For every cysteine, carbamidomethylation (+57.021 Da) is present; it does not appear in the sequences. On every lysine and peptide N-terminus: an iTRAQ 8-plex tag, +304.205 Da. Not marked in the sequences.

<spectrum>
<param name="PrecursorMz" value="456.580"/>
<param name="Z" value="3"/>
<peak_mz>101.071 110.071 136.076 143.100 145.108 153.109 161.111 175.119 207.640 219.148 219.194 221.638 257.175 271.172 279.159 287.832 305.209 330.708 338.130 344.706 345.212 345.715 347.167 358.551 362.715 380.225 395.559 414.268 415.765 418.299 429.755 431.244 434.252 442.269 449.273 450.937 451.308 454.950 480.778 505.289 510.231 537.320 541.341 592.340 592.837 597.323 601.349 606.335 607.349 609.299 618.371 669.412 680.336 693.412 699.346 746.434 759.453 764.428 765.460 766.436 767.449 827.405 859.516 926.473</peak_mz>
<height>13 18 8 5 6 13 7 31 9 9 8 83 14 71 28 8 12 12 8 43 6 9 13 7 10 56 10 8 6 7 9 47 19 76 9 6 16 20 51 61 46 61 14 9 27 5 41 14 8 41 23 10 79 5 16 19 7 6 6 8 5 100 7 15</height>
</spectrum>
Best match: HVFAVYGDR
Estimated confidence: 99%
Other candidates: none in contention
PTMs: only the fixed ones
Cleavages seen: 7 of 8
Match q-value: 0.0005
From protein: Uncharacterized protein (PHATRDRAFT_43674, B7FT29)
Protein positions: 194-202
Protein's organism: Phaeodactylum tricornutum
Observed mass: 1366.718 Da
Fragment annotation:
110.071	Imm-H
136.076	Imm-Y
175.119	y1
221.638	b1^2
271.172	b2^2
344.706	b3^2
347.167	y3
380.225	b4^2
429.755	b5^2
442.269	b1
510.231	y4
541.341	b2
597.323	b8^2
609.299	y5
680.336	y6
759.453	b4
827.405	y7
926.473	y8

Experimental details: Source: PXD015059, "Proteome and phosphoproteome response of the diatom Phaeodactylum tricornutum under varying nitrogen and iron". Biological source: Phaeodactylum tricornutum. Recorded for this sample: material: cells. Proteins were digested with trypsin. Instrument used: LTQ Orbitrap Velos.